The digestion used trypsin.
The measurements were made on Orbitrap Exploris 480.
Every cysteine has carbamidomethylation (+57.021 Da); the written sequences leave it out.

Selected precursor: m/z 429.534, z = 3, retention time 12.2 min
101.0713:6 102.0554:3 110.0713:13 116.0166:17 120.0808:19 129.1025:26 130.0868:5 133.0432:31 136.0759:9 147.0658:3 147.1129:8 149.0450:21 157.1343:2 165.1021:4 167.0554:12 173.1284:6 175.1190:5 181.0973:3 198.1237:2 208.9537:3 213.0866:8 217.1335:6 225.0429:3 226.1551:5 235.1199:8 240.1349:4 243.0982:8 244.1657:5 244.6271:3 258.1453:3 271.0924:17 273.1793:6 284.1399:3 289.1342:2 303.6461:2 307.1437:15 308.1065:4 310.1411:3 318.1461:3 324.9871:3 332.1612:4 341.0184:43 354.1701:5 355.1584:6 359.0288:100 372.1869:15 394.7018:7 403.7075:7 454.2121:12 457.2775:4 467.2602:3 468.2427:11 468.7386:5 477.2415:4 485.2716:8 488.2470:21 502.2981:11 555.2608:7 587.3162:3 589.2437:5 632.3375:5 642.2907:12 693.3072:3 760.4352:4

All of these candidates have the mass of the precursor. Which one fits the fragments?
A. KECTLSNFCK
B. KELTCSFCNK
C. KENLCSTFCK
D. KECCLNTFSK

Best fit: C
Matched ions (b and y): 4 for A, 2 for B, 8 for C and 2 for D.

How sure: high, 99%
Annotation:
* 133.0432 = imm. C(cam)
* 129.1025 = y1-H2O+
* 120.0808 = imm. F
* 307.1437 = y2+
* 372.1869 = b3+
* 642.2907 = y5+
* 454.2121 = y3+
* 468.2427 = b4-NH3+
* 147.1129 = y1+
* 485.2716 = b4+
* 555.2608 = y4+
* 355.1584 = b3-NH3+
* 130.0868 = y1-NH3+
* 457.2775 = a4+
* 240.1349 = b2-H2O+
* 102.0554 = imm. E
* 258.1453 = b2+
* 467.2602 = b4-H2O+
* 289.1342 = y2-H2O+